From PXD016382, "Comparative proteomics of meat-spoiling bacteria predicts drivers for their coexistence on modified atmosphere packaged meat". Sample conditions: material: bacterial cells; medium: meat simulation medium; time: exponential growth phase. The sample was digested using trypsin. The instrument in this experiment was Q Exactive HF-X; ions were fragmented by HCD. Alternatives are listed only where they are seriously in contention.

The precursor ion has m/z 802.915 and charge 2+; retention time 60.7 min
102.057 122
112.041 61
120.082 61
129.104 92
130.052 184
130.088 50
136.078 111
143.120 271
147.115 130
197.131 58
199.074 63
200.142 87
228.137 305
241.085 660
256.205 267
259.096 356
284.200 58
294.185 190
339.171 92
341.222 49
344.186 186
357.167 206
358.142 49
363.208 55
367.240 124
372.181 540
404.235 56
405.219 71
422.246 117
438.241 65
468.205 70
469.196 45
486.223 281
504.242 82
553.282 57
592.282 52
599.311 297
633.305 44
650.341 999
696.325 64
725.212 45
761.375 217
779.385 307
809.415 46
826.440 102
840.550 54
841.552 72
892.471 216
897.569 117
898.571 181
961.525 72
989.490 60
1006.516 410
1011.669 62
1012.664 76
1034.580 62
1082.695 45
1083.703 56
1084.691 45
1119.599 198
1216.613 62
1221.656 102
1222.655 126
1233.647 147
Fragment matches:
- 650.341: y5
- 241.085: b2-H2O
- 372.181: b3
- 1006.516: y8
- 259.096: b2
- 779.385: y6
- 228.137: int LN
- 599.311: b5
- 486.223: b4
- 761.375: y6-H2O
- 892.471: y7
- 1119.599: y9
- 294.185: y2
- 344.186: a3
- 130.052: b1
- 1233.647: y10
- 147.115: y1
- 102.057: a1
- 422.246: y3
- 826.440: b7
- 129.104: y1-H2O
- 200.142: int LN-CO
- 405.219: y3-NH3
- 696.325: b6-NH3
- 1216.613: y10-NH3
- 120.082: imm F
- 989.490: y8-NH3
- 553.282: y4
- 404.235: y3-H2O
- 130.088: y1-NH3
- 341.222: int LNL
- 809.415: b7-NH3
- 469.196: b4-NH3
Best match: (+42.01)-SELNLNIEPMQFK
Confidence: 0.99
Other candidates: none in contention
Formula: C71H113N17O23S
Bonds covered: 12 of 12
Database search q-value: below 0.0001